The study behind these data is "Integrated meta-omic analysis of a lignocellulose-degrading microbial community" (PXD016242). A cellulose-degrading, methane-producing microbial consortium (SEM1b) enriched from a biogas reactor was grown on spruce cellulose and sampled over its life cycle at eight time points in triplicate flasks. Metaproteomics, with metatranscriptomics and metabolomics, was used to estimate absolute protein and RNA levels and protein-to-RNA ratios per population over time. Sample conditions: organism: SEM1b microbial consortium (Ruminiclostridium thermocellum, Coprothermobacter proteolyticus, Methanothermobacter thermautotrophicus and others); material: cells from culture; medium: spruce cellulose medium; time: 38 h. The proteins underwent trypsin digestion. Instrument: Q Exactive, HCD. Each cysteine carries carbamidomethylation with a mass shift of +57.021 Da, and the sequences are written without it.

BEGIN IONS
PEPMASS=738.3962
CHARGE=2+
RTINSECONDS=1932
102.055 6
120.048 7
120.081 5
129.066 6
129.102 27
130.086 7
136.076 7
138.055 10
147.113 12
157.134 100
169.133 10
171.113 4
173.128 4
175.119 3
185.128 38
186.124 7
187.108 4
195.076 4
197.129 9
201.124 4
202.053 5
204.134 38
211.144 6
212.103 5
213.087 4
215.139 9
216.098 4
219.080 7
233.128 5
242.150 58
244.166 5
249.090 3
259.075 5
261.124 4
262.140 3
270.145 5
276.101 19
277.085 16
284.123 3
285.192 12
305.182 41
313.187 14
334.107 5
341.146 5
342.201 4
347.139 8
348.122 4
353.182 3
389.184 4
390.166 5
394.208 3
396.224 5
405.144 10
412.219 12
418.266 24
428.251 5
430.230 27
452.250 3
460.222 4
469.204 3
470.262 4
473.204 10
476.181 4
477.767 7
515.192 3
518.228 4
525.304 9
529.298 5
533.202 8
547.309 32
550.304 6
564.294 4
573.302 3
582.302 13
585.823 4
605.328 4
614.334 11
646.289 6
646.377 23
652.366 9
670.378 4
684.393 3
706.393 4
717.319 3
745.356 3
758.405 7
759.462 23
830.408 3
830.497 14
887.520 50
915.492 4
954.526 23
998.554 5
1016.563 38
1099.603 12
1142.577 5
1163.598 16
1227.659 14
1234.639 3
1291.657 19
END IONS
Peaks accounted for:
a2: 157.134
b3: 242.150
y9: 887.520
y3: 305.182
y2: 204.134
y10: 1016.563
b2: 185.128
y5: 547.309
y1-H2O: 129.102
y4: 418.266
y6: 646.377
y7: 759.462
y13: 1291.657
GAM[Oxidation] internal: 276.101
M[Oxidation]E internal: 277.085
y11: 1163.598
b4: 313.187
y13-CH4SO: 1227.659
y8: 830.497
y11^2: 582.302
y1: 147.113
a4: 285.192
y11-CH4SO: 1099.603
GAM[Oxidation]E internal: 405.144
LT-H2O internal: 197.129
LT internal: 215.139
AM[Oxidation] internal: 219.080
y1-NH3: 130.086
y2-H2O: 186.124
b7: 646.289
y11-CH4SO^2: 550.304
immonium E: 102.055
GA internal: 129.066
M[Oxidation]EG internal: 334.107
y10-H2O: 998.554
M[Oxidation]E-H2O internal: 259.075
y5-H2O: 529.298
b5-CH4SO: 396.224
precursor-CH4SO^2: 706.393
LVE internal: 342.201
IG internal: 171.113
AM[Oxidation]E internal: 348.122
b5: 460.222
IGAM[Oxidation] internal: 389.184
y2-NH3: 187.108
M[Oxidation]E-CO internal: 249.090
b8: 717.319
b9: 830.408
y12: 1234.639
y11-H2O^2: 573.302
Likeliest peptide: AIGAM[Oxidation]EGALVELTGK (firm)
Formula: C63H110N16O22S; Calculated monoisotopic mass: 1474.7701 Da; Explained intensity: 72%; Backbone bonds with an ion: 13 of 14; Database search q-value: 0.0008; Observed mass: 1474.778 Da; Termini: one end was not made by the enzyme